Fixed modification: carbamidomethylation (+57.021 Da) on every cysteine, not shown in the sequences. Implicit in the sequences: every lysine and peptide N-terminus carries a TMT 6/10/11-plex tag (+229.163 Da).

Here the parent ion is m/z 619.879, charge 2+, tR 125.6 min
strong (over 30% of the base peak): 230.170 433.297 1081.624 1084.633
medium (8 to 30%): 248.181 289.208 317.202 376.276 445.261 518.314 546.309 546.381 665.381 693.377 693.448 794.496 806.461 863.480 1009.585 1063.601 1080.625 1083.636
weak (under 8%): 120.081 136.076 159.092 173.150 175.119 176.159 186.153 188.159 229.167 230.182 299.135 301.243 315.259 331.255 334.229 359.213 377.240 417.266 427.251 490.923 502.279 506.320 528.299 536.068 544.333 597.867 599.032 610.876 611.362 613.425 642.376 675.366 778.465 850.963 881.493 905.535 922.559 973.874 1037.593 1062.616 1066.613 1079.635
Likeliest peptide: SQTFLGK
Confidence: 0.99
Other possibilities: none
Modified residues: only the fixed ones
Molecular formula: C51[13C]8H97N11[15N]2O15
Share of listed intensity explained: 62%
Observed mass: 1237.743 Da
Order not shown by the fragments: none
Fragment assignments: {"immonium F": 120.081, "cleaved tag": 230.170, "a_1+": 289.208, "b_1+": 317.202, "y_1+": 376.276, "a_2+": 417.266, "b_2-H2O+": 427.251, "y_2+": 433.297, "b_2+": 445.261, "a_3+": 518.314, "b_3-H2O+": 528.299, "b_3+": 546.309, "y_3+": 546.381, "precursor-H2O++": 610.876, "precursor-NH3++": 611.362, "a_4+": 665.381, "b_4-H2O+": 675.366, "b_4+": 693.377, "y_4+": 693.448, "a_5+": 778.465, "y_5+": 794.496, "b_5+": 806.461, "b_6+": 863.480, "y_6-NH3+": 905.535, "y_6+": 922.559}

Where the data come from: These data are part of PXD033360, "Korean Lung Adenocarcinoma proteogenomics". The sample was sourced from Homo sapiens. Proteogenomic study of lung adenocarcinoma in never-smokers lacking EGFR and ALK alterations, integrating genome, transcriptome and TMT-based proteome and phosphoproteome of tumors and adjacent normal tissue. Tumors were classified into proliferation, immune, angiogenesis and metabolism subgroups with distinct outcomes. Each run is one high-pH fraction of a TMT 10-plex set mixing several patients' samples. Sample details: material: lung tissue; clinical group: never-smoker lung adenocarcinoma without EGFR or ALK alteration; extract: tryptic peptides, high-pH reversed-phase fraction, global proteome; fraction: 19. The protein sample was treated with trypsin for digestion. The measurements used Q Exactive as the mass spectrometer and HCD for fragmentation.